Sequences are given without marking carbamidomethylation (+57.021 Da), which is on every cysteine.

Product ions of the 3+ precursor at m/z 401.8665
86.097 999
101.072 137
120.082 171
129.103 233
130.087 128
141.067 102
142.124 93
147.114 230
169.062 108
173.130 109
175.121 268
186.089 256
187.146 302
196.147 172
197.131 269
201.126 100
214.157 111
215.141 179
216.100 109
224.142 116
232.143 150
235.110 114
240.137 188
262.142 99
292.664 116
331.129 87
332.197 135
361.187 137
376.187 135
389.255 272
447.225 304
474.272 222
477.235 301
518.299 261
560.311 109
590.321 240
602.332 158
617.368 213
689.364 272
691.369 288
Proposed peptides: {"TNDFQSNHLK": "very likely"}
Modified residues: none
Formula: C51H78N16O18
Monoisotopic mass: 1202.5680 Da
Bonds covered: 3 of 9
Protein: Ornithine carbamoyltransferase (ARG3, P05150)
Position in protein: 44-53
Observed mass: 1202.578 Da
Residues whose order the peaks leave open: T1-N2, F4-L9
Peak labels: 86.097 [imm(L/I)] | 101.072 [imm(Q)] | 120.082 [imm(F)] | 129.103 [y1-H2O] | 130.087 [y1-NH3] | 147.114 [y1] | 216.100 [b2] | 331.129 [b3]

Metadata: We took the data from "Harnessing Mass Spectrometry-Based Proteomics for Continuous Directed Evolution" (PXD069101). The biological source of the sample is Saccharomyces cerevisiae. The sample: method: nano C18 LC, Orbitrap Fusion DDA, label-free. Digestion enzyme: trypsin. Tandem mass spectra were obtained by HCD.